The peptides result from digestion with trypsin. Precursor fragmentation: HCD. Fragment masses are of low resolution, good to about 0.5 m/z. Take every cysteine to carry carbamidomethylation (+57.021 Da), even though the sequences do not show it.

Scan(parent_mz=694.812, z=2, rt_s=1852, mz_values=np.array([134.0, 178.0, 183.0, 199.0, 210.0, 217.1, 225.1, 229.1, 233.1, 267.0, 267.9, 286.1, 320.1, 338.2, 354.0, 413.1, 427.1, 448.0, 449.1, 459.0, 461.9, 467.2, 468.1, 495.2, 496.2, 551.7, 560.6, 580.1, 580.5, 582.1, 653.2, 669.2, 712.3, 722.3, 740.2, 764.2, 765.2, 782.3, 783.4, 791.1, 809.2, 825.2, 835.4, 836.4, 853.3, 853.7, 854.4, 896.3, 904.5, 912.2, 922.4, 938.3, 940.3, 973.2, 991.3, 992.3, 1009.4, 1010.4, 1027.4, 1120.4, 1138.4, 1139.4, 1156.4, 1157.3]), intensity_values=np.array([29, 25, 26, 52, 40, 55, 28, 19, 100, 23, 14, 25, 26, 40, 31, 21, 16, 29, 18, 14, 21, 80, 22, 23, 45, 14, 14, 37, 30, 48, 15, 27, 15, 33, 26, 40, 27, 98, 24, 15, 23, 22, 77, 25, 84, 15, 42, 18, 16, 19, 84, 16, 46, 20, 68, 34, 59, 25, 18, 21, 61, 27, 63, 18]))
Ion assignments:
m/z 134.0: y1
m/z 183.0: b2-H2O
m/z 233.1: y2
m/z 320.1: b3-H2O
m/z 338.2: b3
m/z 427.1: b8++
m/z 467.2: b4
m/z 468.1: b4 isotope
m/z 580.1: b5
m/z 782.3: b7
m/z 783.4: b7 isotope
m/z 809.2: y8
m/z 853.3: b8
m/z 922.4: y9
m/z 940.3: b9
m/z 1009.4: b10-H2O
m/z 1010.4: b10-H2O isotope
m/z 1027.4: b10
m/z 1156.4: b11
m/z 1157.3: b11 isotope
Best match: ISHELDSASSEVN[Deamidated]
Assignment confidence: firm
PTMs: deamidation on N13; Calculated mass: 1387.6103 Da; Intensity explained: 42%; Bond coverage: 9 of 12; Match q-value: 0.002; Measured neutral mass: 1387.609 Da; Order not fixed by the main ion series: I1-H3, D6-S7